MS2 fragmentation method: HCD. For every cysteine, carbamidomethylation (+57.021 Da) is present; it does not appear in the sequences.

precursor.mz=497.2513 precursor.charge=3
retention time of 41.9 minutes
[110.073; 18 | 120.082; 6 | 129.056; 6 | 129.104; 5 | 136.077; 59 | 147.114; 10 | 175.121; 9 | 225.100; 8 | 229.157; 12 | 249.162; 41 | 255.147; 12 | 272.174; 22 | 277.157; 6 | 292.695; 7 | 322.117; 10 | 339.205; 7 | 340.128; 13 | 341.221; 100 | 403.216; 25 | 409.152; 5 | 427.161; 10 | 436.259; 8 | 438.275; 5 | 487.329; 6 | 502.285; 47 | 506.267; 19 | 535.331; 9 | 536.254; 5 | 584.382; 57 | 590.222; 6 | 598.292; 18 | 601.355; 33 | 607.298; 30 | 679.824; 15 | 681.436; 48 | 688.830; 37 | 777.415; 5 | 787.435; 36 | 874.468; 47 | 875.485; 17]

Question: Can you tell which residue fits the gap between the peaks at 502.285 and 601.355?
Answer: For a gap of 99.070, the match is valine (V), with residue mass 99.068.

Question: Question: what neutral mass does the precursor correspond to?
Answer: 1488.732 Da, i.e. (m/z − 1.00728) × 3.

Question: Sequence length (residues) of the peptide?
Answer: The peptide has 12 residues.

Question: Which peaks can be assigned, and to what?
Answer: 110.073 -> imm H; 136.077 -> imm Y; 175.121 -> y(1)+; 225.100 -> int HS; 249.162 -> a(2)+; 255.147 -> y(2)-NH3+; 272.174 -> y(2)+; 277.157 -> b(2)+; 322.117 -> int SDH-H2O; 340.128 -> int SDH; 403.216 -> y(3)+; 427.161 -> int SDHS; 502.285 -> y(4)+; 506.267 -> y(8)++; 598.292 -> y(10)-H2O++; 601.355 -> y(5)+; 607.298 -> y(10)++; 679.824 -> y(11)-H2O++; 688.830 -> y(11)++; 787.435 -> y(6)+; 874.468 -> y(7)+

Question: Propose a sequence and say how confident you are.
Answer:
1. LYSDHSWVVMPR [high]